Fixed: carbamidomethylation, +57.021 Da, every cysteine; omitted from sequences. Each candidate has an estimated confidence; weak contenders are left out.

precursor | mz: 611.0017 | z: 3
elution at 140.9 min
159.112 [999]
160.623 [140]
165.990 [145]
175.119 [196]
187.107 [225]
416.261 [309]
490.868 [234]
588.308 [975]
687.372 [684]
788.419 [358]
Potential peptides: {"SVSVSNVGTVLTVGDGIAR": 0.90}
PTMs: none
Monoisotopic mass: 1829.9847 Da
Mass error: -0.8 ppm
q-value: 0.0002
Measured neutral mass: 1829.983 Da
Marked peaks: a2 159.11 | y6 588.31 | y7 687.37 | y8 788.42 | y4 416.26 | b2 187.11 | y1 175.12

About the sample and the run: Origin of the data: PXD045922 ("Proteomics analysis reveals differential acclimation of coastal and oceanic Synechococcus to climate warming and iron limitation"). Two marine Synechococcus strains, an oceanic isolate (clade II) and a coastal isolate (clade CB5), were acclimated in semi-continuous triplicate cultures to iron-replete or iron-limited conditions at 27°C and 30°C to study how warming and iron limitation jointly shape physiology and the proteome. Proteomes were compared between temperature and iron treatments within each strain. Conditions of this sample: organism: Synechococcus sp; material: cells; medium: Aquil synthetic seawater. Cleavage enzyme: trypsin. The instrument in this experiment was Q Exactive.